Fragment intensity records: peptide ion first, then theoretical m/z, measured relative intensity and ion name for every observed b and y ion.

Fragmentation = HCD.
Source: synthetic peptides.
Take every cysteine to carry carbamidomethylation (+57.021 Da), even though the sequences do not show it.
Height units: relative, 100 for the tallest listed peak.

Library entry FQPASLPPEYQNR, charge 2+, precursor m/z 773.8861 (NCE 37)
175.119	4	y1
276.134	17	b2
289.162	2	y2
403.693	4	y6^2
417.220	1	y3
452.220	13	y7^2
580.284	10	y4
709.326	2	y5
806.379	15	y6
903.432	100	y7
1016.516	7	y8
1103.548	13	y9
1174.585	5	y10
1271.638	31	y11

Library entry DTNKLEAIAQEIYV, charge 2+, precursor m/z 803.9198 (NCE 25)
118.086	2	y1
281.150	99	y2
394.234	7	y3
443.237	5	b8^2
459.220	5	b4
478.756	9	b9^2
523.276	6	y4
542.785	21	b10^2
572.304	8	b5
607.307	100	b11^2
651.335	6	y5
663.849	31	b12^2
701.346	22	b6
722.372	19	y6
745.380	11	b13^2
772.384	21	b7
835.456	4	y7
885.468	82	b8
906.493	3	y8
956.505	19	b9
1084.563	12	b10
1213.606	46	b11
1326.690	42	b12

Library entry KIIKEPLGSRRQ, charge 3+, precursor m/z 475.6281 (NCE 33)
147.076	3	y1
242.186	6	b2
355.270	2	b3
407.238	20	y7^2
471.759	11	y8^2
535.807	31	y9^2
592.349	100	y10^2
648.891	48	y11^2
813.469	1	y7

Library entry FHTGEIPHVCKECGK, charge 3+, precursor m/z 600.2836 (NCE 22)
285.135	42	b2
707.334	17	y12^2
757.858	100	y13^2

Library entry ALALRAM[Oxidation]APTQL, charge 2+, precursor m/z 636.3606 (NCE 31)
132.102	4	y1
185.128	39	b2
256.166	21	b3
260.160	18	y2
361.208	5	y3
407.734	9	b8^2
456.260	8	b9^2
458.261	34	y4
506.784	11	b10^2
525.351	11	b5
529.298	16	y5
570.813	6	b11^2
743.423	34	b7
814.460	100	b8
903.472	10	y8
1012.561	38	b10
1016.556	6	y9
1087.593	10	y10
1140.619	7	b11

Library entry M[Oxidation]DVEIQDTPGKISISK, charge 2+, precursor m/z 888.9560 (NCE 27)
147.113	12	y1
234.145	43	y2
263.070	52	b2
347.229	10	y3
362.138	91	b3
434.261	36	y4
491.181	90	b4
547.345	19	y5
604.265	42	b5
643.869	21	y12^2
708.391	21	y13^2
715.845	8	b13^2
732.323	9	b6
732.461	8	y7
757.925	49	y14^2
815.438	10	y15^2
829.514	97	y8
847.350	13	b7
930.562	64	y9
948.398	24	b8
1045.589	71	y10
1173.647	100	y11
1230.567	5	b11
1286.731	60	y12
1343.651	15	b12
1415.774	46	y13
1430.683	4	b13
1514.842	6	y14
1543.767	13	b14
1629.869	4	y15

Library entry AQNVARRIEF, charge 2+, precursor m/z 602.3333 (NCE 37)
166.086	33	y1
200.103	100	b2
314.146	44	b3
398.730	42	b7^2
413.214	8	b4
445.764	5	y7^2
455.272	7	b8^2
502.785	11	y8^2
519.794	41	b9^2
564.314	23	y4
566.815	5	y9^2
640.353	6	b6
791.452	3	y6
890.521	3	y7
1004.564	7	y8

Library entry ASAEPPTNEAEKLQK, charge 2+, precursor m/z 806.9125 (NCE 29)
147.113	1	y1
159.076	1	b2
230.114	2	b3
275.171	1	y2
359.156	7	b4
388.255	2	y3
456.209	1	b5
516.350	2	y4
579.312	3	y10^2
627.838	100	y11^2
692.359	2	y12^2
716.430	1	y6
727.878	2	y13^2
771.394	1	y14^2
959.516	1	y8
1157.616	6	y10
1254.669	24	y11

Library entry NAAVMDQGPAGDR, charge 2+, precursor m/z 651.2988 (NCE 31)
175.119	11	y1
186.087	56	b2
257.124	70	b3
290.146	2	y2
347.167	6	y3
356.193	19	b4
418.204	1	y4
473.706	3	y9^2
487.233	2	b5
515.257	14	y5
572.279	33	y6
602.260	1	b6
700.337	38	y7
815.364	42	y8
946.405	100	y9
1045.473	53	y10
1116.510	29	y11

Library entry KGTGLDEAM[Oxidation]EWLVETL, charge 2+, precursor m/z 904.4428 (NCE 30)
132.102	40	y1
233.150	94	y2
287.171	2	b3
362.192	25	y3
457.277	10	b5
460.213	8	b9^2
461.261	9	y4
524.734	33	b10^2
572.304	13	b6
574.345	4	y5
617.774	100	b11^2
674.316	83	b12^2
701.346	14	b7
723.850	24	b13^2
760.424	2	y6
772.384	12	b8
788.372	9	b14^2
838.895	8	b15^2
919.419	16	b9
1048.462	55	b10
1234.541	43	b11
1347.625	43	b12
1446.693	18	b13

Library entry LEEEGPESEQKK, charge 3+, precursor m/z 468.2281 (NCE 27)
147.113	7	y1
243.134	39	b2
275.208	4	y2
310.174	5	y5^2
372.177	3	b3
403.266	4	y3
423.222	12	y7^2
451.733	41	y8^2
501.219	2	b4
516.254	24	y9^2
532.309	4	y4
558.241	4	b5
580.775	100	y10^2
619.341	20	y5
645.296	79	y11^2
748.384	5	y6
845.436	7	y7
902.458	16	y8
1031.500	3	y9

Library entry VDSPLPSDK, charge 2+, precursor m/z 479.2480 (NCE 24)
147.113	4	y1
215.103	90	b2
262.140	3	y2
302.135	29	b3
328.684	22	y6^2
349.172	5	y3
372.200	57	y7^2
399.187	2	b4
446.225	82	y4
512.271	4	b5
559.309	18	y5
656.361	71	y6
743.393	100	y7
858.420	52	y8

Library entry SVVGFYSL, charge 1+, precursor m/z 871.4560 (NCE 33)
132.102	5	y1
187.108	84	b2
219.134	44	y2
286.176	32	b3
343.198	100	b4
382.197	35	y3
490.266	30	b5
529.266	6	y4
653.329	7	b6
685.356	10	y6

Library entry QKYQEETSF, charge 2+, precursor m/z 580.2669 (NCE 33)
166.086	100	y1
253.118	65	y2
257.161	6	b2
354.166	5	y3
420.224	8	b3
497.727	7	b8^2
548.283	7	b4
677.325	19	b5
806.368	22	b6
907.416	16	b7
994.448	14	b8